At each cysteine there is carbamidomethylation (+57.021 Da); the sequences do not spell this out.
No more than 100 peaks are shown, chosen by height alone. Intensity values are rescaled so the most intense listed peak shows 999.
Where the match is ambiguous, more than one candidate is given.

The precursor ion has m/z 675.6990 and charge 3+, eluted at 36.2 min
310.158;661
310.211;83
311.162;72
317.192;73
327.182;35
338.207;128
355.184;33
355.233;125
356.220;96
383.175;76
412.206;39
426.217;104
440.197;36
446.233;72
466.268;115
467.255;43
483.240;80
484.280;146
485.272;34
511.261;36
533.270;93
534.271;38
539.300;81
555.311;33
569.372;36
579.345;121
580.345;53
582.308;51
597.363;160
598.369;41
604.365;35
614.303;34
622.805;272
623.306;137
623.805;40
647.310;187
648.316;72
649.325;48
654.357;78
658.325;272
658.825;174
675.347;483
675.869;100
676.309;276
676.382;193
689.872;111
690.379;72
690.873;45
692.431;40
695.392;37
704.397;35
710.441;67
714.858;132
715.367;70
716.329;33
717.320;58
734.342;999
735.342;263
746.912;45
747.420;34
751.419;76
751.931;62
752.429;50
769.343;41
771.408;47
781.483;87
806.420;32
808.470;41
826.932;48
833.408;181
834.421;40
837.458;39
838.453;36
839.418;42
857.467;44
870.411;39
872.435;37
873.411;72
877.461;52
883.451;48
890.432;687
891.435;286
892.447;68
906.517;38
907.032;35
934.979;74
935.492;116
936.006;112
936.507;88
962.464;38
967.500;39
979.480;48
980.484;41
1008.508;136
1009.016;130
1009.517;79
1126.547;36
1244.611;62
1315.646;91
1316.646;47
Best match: EILQLIAK[Biotin]GVSNSEAAR
ID confidence: 90%
Cleavages seen: 12 of 16
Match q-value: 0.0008
Stretches of unproven order: E1-L3, A15-R17
Labelled peaks:
734.342: y7
890.432: y9
891.435: y9 iso1
622.805: y10(2+)
658.325: y11(2+)
735.342: y7 iso1
647.310: y6
833.408: y8
658.825: y11(2+) iso1
597.363: b5
484.280: b4
623.306: y10(2+) iso1
714.858: y12(2+)
338.207: b3-H2O
355.233: internal ILQ
579.345: b5-H2O
466.268: b4-H2O
426.217: internal AK[Biotin]
356.220: b3
533.270: y5
1315.646: y11
781.483: b7
539.300: internal IAK[Biotin]
483.240: internal AK[Biotin]G
317.192: y3
873.411: y9-NH3
446.233: y4
648.316: y6 iso1
715.367: y12(2+) iso1
710.441: b6
1244.611: y10
717.320: y7-NH3
580.345: b5-H2O iso1
582.308: internal AK[Biotin]GV
649.325: y6 iso2
826.932: y14-NH3(2+)
883.451: y15-NH3(2+)
771.408: y13(2+)
1316.646: y11 iso1
746.912: b12(2+)
467.255: b4-NH3
598.369: b5 iso1
692.431: b6-H2O
623.805: y10(2+) iso2
534.271: y5 iso1
872.435: y9-H2O
614.303: y10-NH3(2+)
747.420: b12(2+) iso1
716.329: y7-H2O

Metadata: Taxonomy: Myxococcus xanthus. The study asks how the diguanylate cyclase DmxA is recruited to the cell division site in Myxococcus xanthus and how its cytokinesis-timed c-di-GMP burst yields phenotypically similar daughter cells. Proximity labelling with miniTurbo-tagged baits (DmxA, FtsK) versus an sfGFP-miniTurbo control was used in cephalexin-treated cells to find divisome partners. Experimental condition: material: cells; treatment: biotin 100 µM and cephalexin 35 µg/ml; time: 4 h; medium: 1% CTT liquid medium; extract: streptavidin enrichment of biotinylated proteins, on-bead tryptic digest. Protease used: trypsin. Measured on Orbitrap Exploris 480 (HCD).